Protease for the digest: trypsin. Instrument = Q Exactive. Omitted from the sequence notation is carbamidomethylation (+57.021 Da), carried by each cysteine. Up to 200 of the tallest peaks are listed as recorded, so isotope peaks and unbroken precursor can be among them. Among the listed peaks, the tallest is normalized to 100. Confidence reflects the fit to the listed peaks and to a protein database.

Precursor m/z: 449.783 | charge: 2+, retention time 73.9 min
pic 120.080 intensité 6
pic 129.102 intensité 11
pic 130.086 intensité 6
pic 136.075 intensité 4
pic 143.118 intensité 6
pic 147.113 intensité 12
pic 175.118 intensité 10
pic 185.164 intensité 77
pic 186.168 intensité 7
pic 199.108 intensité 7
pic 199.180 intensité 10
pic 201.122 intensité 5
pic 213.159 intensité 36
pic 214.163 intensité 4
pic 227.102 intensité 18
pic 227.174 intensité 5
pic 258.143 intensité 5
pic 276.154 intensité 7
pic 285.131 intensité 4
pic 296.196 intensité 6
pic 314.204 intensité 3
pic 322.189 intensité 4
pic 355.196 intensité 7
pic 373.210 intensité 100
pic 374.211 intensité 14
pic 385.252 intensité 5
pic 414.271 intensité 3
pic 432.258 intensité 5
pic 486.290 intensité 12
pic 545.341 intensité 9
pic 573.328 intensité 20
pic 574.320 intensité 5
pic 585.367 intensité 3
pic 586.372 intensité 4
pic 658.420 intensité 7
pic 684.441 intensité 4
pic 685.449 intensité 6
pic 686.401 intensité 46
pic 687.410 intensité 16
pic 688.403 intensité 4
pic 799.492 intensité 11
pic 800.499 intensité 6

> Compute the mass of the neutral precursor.
Neutral mass: 897.551 Da; formula: (m/z − 1.00728) × 2.

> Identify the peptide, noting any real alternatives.
1. VLLSLPEK [almost certain]

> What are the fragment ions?
147.113 (y1) | 276.154 (y2) | 373.210 (y3) | 486.290 (y4) | 573.328 (y5) | 686.401 (y6) | 799.492 (y7) | 213.159 (b2) | 129.102 (y1-H2O) | 130.086 (y1-NH3) | 258.143 (y2-H2O) | 355.196 (y3-H2O) | 185.164 (a2) | 199.108 (internal-PE-CO) | 199.180 (internal-LL-CO) | 201.122 (internal-LS) | 227.102 (internal-PE) | 227.174 (internal-LL) | 296.196 (internal-LLS-H2O) | 314.204 (internal-LLS) | 186.168 (a2 13C) | 214.163 (b2 13C) | 374.211 (y3 13C) | 687.410 (y6 13C) | 800.499 (y7 13C)

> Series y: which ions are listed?
y1, y2, y3, y4, y5, y6 and y7.

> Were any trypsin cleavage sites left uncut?
None.

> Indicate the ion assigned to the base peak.
The peak at m/z 373.210 is assigned to y3, which represents the last 3 residues (PEK), charge 1+.

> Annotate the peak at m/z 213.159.
m/z 213.159 is b2: the first 2 residues (VL), charge 1+.